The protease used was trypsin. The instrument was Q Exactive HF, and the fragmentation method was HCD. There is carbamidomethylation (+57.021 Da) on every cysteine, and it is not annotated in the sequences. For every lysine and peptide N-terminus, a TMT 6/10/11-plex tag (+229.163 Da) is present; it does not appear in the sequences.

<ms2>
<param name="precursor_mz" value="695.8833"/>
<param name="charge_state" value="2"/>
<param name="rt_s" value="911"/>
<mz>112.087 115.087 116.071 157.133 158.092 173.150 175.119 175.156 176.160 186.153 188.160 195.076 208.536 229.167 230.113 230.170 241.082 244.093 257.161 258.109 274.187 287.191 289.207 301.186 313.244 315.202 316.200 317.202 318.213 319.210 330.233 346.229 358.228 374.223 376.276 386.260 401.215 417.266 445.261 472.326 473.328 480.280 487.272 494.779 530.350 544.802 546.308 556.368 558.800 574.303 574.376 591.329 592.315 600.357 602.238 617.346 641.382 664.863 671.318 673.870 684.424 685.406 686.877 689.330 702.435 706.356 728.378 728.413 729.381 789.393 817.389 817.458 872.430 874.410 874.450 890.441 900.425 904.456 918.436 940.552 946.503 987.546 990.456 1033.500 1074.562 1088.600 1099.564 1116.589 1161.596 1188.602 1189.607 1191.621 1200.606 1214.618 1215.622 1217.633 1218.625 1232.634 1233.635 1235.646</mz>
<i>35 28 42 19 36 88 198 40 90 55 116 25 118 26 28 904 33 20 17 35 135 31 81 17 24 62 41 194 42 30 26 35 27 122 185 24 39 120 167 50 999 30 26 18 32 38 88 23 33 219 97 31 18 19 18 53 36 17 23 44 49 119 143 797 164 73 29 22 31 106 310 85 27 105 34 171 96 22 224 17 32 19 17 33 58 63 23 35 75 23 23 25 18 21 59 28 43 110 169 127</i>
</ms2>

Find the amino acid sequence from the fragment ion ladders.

Given a precursor m/z of 695.8833 and a charge of 2+, the neutral mass equals 1389.752 Da.

Take water plus a proton (19.018) as the start and read the y series from the C-terminus:
y1 376.276: +357.258 = K(+229.16)
y2 473.328: +97.052 = P
y3 574.376: +101.048 = T
y4 702.435: +128.059 = Q
y5 817.458: +115.023 = D
y6 946.503: +129.045 = E
y(n) 1074.562: +128.059 = a gap (could be Q, or A + G, in either order)
From the last y ion to the intact peptide (MH+): 316.20 = S with the terminal +229.16

b ions read from the N-terminal end; the starting point is a proton (1.007):
b1 317.202: +316.195 = S with the terminal +229.16
b2 374.223: +57.021 = G
b3 445.261: +71.038 = A
b4 574.303: +129.042 = E
b5 689.330: +115.027 = D
b6 817.389: +128.059 = Q
b7 918.436: +101.047 = T
Difference between MH+ less water and the last b ion: 454.31 = a gap (could be K(+229.16) + P, in either order)

The matching peptide is SGAEDQTPK; 1389.751 Da is its calculated mass.

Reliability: almost certain
Identified fragments: QT internal at 230.11, tag ion at 230.17, DQ internal at 244.09, GAE internal at 258.11, a1 at 289.21, b1 at 317.20, a2 at 346.23, b2 at 374.22, y1 at 376.28, a3 at 417.27, b3 at 445.26, y2 at 473.33, a4 at 546.31, y3-H2O at 556.37, b4 at 574.30, y3 at 574.38, b5-H2O at 671.32, y4-H2O at 684.42, y4-NH3 at 685.41, precursor-H2O++ at 686.88, b5 at 689.33, y4 at 702.44, a6 at 789.39, b6 at 817.39, y5 at 817.46, a7 at 890.44, b7-H2O at 900.43, b7 at 918.44, y6 at 946.50, y8 at 1074.56